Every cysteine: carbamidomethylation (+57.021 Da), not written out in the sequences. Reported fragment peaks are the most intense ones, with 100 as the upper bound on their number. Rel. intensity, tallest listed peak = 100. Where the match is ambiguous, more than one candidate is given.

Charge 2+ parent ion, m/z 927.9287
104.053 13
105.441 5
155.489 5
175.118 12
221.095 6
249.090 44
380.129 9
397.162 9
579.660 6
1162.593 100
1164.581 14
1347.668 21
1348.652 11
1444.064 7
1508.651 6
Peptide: M[Oxidation]TMQGGAPGTATMSVSGVR
Match probability: 0.85
PTMs: oxidation on M1 | Chemical formula: C73H127N23O27S3 | Monoisotopic mass: 1853.8434 Da | Backbone bonds with an ion: 5 of 18 | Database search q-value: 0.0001 | From protein: Membrane protein (H16_A0993, Q0KCY5) | Protein's organism: Cupriavidus necator | Neutral mass: 1853.843 Da
Peaks accounted for: 104.053 = Imm-M; 175.118 = y1; 221.095 = a2; 249.090 = b2; 380.129 = b3; 1162.593 = y12; 1347.668 = y15

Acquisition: Organism of origin: Cupriavidus necator H16. Sample conditions: strain: Re2058/pCB113 (derived from H16); material: promoter pull-down eluate from crude protein extract; medium: mineral salts medium with canola oil and urea; treatment: promoter DNA pull-down. Cleaved with trypsin. Instrument used: Q Exactive HF. Peaks come from MaxQuant's processed lists, in which most multiply charged fragments are given as 1+.